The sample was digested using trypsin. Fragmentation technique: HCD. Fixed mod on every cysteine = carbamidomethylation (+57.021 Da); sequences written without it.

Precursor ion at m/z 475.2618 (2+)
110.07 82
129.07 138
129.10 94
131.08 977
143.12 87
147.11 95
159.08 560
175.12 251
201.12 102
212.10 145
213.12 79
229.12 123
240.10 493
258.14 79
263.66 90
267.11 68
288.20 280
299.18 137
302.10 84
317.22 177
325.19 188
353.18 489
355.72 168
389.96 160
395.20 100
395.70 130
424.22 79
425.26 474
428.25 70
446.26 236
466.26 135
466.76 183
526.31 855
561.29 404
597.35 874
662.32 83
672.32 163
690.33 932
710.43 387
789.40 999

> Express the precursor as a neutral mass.
From (m/z − 1.00728) × 2 we get 948.509 Da.

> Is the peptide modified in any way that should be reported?
Yes, the following: cyclisation to pyroglutamate on the N-terminus.

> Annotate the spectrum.
ion	m/z
immonium H	110.07
y(1)	175.12
a(2)	212.10
b(2)	240.10
y(4)++	263.66
y(2)	288.20
y(5)++	299.18
a(3)	325.19
b(3)	353.18
y(6)++	355.72
b(4)	424.22
y(3)	425.26
p-H2O++	466.26
p-NH3++	466.76
y(4)	526.31
y(5)	597.35
b(6)	662.32
y(6)	710.43

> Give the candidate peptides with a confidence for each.
(-17.03)-QQLATHLR
ID confidence: almost certain, 99%
Competing matches: none close

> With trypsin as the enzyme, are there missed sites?
Count: 0.

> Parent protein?
Zinc finger protein 212 (ZNF212, Q9UDV6), residues 329 to 336.

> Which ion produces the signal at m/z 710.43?
m/z 710.43 is assigned as y(6), that is, the last 6 residues (LATHLR), charge 1+.